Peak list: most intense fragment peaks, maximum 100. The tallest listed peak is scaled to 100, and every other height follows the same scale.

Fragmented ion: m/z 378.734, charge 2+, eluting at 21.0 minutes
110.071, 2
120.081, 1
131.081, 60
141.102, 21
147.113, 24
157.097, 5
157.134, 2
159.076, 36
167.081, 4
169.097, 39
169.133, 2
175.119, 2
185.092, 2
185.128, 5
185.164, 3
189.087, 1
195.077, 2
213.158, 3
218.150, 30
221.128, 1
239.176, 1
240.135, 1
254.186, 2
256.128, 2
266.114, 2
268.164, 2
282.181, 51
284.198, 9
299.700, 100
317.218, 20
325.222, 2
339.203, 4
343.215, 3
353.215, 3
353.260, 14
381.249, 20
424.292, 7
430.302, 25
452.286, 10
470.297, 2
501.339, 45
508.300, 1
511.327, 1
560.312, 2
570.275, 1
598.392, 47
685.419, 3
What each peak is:
  147.113 y1
  218.150 y2
  317.218 y3
  430.302 y4
  501.339 y5
  598.392 y6
  299.700 y6++
  685.419 y7
  343.215 y7++
  159.076 b2
  256.128 b3
  131.081 a2
  141.102 internal PA-CO
  157.097 internal SP-CO
  157.134 internal AL-CO
  167.081 internal SP-H2O
  169.097 internal PA
  185.092 internal SP
  185.128 internal AL
  185.164 internal LV-CO
  213.158 internal LV
  282.181 internal PAL
  284.198 internal ALV
  381.249 internal PALV
  452.286 internal PALVA
Call: ASPALVAK - 99%
Modifications: none; Calculated mass: 755.4541 Da; Matched intensity: 91%; Backbone bonds with an ion: 7 of 7; Observed mass: 755.453 Da; Order not shown by the fragments: none

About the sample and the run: The sample derives from Homo sapiens. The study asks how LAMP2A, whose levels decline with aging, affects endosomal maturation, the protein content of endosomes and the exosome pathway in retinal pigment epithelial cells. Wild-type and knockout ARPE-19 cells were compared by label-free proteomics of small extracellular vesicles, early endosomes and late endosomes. Sample conditions: strain: ARPE-19; material: small extracellular vesicles. Proteolytic enzyme: trypsin. Data were collected on Q Exactive HF.